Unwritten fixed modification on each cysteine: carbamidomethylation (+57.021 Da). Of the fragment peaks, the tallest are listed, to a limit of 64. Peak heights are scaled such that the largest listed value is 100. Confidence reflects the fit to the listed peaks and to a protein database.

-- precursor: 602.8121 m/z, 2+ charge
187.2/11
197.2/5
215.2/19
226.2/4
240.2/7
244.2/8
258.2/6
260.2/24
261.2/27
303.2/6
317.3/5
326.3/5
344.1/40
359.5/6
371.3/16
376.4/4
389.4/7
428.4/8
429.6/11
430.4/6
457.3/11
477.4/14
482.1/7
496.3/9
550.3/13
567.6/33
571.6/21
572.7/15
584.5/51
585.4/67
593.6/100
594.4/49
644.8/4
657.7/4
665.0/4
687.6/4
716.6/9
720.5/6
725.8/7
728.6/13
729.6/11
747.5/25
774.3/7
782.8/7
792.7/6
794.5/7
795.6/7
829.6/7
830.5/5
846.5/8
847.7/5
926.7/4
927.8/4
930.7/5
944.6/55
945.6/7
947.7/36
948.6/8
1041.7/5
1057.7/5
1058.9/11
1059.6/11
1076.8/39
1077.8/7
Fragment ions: 261.2: y2 +NK, 376.4: y3 +D, 477.4: y4 +T, 747.5: y7 +GNV, 846.5: y8 +V, 947.7: y9 +T, 1076.8: y10 +E, 359.5: b3 +KET, 728.6: b7, 944.6: b9 +TD, 1059.6: y10-17, 926.7: b9-18, 1041.7: b10-17, 593.6: precursor-18^2+, 847.7: y8 M+1, 945.6: b9 M+1, 948.6: y9 M+1, 1077.8: y10 M+1
Rank 1: KETVGNVTDNK (secure)
Modifications: none | Mass error: +0.1 ppm | Bond coverage: 7 of 10 | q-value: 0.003 | Residues the ladder does not order: G5-V7, N10-K11

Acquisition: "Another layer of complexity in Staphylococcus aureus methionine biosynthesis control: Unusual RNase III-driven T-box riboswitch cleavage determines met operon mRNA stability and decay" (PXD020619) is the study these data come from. Organism of origin: Staphylococcus aureus subsp. aureus str. Newman. Experimental condition: strain: Newman; material: cells; medium: chemically defined medium without methionine; treatment: methionine addition after methionine deprivation; dose: 10 mM methionine. Digestion enzyme: trypsin. MS2 resolution: low (0.5 m/z tolerance).